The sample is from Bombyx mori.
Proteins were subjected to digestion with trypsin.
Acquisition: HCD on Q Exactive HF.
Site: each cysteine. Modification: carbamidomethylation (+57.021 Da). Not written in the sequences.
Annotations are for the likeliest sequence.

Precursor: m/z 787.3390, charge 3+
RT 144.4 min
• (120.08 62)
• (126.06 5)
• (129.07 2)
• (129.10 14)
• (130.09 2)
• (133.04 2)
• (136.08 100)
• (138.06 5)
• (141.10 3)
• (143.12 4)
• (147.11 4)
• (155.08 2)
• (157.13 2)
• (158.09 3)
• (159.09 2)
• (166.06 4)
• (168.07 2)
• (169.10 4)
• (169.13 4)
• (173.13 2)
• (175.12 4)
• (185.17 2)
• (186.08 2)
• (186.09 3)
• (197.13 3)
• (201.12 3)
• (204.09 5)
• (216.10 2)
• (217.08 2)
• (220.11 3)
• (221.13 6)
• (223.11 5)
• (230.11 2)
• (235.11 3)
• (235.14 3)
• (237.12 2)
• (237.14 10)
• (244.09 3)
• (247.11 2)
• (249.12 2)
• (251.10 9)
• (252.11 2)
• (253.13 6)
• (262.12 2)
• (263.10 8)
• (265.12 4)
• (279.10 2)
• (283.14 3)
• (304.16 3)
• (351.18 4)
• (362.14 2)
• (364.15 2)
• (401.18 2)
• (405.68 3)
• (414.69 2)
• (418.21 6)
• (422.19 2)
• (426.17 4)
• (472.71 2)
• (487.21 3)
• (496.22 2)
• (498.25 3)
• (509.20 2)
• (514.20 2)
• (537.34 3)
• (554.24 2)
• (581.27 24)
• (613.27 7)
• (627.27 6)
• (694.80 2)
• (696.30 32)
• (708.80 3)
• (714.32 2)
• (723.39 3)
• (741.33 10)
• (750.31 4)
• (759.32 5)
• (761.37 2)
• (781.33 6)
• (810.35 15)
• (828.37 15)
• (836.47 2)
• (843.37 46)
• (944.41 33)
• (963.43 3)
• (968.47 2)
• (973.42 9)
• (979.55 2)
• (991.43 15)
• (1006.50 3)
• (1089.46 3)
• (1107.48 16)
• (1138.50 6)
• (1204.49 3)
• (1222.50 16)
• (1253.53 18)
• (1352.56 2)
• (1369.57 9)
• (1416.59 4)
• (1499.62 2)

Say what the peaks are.
136.08 = imm Y; 120.08 = imm F; 843.37 = y6; 944.41 = y7; 696.30 = y5; 581.27 = y4; 1253.53 = b10; 1222.50 = y9; 1107.48 = y8; 828.37 = b7; 810.35 = b7-18; 991.43 = b8; 237.14 = b2; 741.33 = b6; 1369.57 = y10; 973.42 = b8-18; 251.10 = internal SY; 263.10 = internal FD; 613.27 = b5; 781.33 = p-18(3+); 1138.50 = b9; 418.21 = y3; 627.27 = b10(2+); 221.13 = internal TF-28; 759.32 = b12(2+); 223.11 = internal SY-28; 1416.59 = b11; 426.17 = internal YFD; 351.18 = b3; 750.31 = b12-18(2+); 265.12 = internal YT; 487.21 = b8-18(2+); 235.11 = internal FD-28; 405.68 = b7-18(2+); 304.16 = y2; 498.25 = b4; 1204.49 = y9-18; 1089.46 = y8-18; 963.43 = a8; 708.80 = b11(2+); 244.09 = internal DQ; 472.71 = y7(2+); 422.19 = y6(2+); 237.12 = internal YT-28; 249.12 = internal TF; 364.15 = internal TFD; 554.24 = y8(2+); 216.10 = internal QS; 514.20 = internal HNFD; 252.11 = internal HN; 262.12 = internal NF; 414.69 = b7(2+); 1499.62 = b12-18; 401.18 = y3-17; 279.10 = internal DY; 496.22 = b8(2+); 247.11 = internal YT-18

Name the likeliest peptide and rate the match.
VHNFDQSYFDYTFDYNRE - secure, 99%

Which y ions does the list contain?
y2, y3, y4, y5, y6, y7, y8, y9 and y10.

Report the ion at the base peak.
m/z 136.08: imm Y, the immonium ion of tyrosine.

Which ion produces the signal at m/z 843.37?
The ion at m/z 843.37 is y6, corresponding to the last 6 residues (FDYNRE), charge 1+.

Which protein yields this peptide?
Eukaryotic translation initiation factor 3 subunit I (Q1HPW4), residues 312 to 329.